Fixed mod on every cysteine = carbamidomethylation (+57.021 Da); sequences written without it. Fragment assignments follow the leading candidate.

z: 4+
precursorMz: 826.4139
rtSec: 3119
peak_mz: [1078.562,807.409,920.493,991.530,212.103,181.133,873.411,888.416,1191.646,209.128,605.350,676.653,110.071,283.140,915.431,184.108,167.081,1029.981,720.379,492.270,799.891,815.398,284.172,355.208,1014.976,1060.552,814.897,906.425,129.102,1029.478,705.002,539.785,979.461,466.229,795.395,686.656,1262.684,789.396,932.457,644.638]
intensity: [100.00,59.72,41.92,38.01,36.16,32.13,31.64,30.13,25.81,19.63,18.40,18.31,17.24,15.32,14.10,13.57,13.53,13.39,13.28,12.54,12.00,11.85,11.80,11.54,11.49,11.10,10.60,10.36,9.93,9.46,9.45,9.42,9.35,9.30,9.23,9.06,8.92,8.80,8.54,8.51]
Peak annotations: none made
Call: no peptide assigned

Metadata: Species: Homo sapiens. Sample conditions: material: right atrium biopsy; clinical group: mitral valve regurgitation; fraction: 1. Enzyme: trypsin. Data were collected with HCD fragmentation on Q Exactive.